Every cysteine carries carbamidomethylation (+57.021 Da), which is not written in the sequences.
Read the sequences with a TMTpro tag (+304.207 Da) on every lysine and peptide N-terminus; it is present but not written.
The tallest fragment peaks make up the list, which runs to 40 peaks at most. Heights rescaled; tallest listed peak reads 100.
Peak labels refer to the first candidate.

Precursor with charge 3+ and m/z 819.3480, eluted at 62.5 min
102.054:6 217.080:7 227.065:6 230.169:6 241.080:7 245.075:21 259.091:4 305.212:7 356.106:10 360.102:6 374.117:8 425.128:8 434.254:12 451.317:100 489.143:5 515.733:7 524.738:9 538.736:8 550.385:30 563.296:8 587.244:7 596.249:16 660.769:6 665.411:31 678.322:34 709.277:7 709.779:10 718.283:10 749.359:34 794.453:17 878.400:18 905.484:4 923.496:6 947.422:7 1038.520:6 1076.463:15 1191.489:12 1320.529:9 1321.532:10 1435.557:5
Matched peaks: y1 451.317; b3 678.322; b4 749.359; y3 665.411; y2 550.385; ED internal 245.075; b5 878.400; y4 794.453; b7-H3PO4 1076.463; b8-H3PO4 1191.489; b1 434.254; b9-H3PO4 M+1 1321.532; EDE-H2O internal 356.106; b9-H3PO4 1320.529; EDE internal 374.117; b2 563.296; EE-H2O internal 241.080; b6-H3PO4 947.422; ED-CO internal 217.080; intact tag 305.212; ED-H2O internal 227.065; imm. E 102.054; y6 1038.520; y5 923.496; DED internal 360.102; EDED internal 489.143; b10-H3PO4 1435.557; EE internal 259.091; y5-H2O 905.484
Likeliest peptide: EEDAES[+79.9663]EDEDEEDVK
Conf.: almost certain
Alternatives: nothing close
Modifications: phosphorylation on S6 | Calculated mass: 2455.0296 Da | Precursor mass error: -3.0 ppm | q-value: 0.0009 | Peptide ends: one end was not made by the enzyme | Order not fixed by the main ion series: S6-E9

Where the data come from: Recorded for this sample: fraction: 1. Digestion enzyme: trypsin. Tandem mass spectra were obtained by HCD.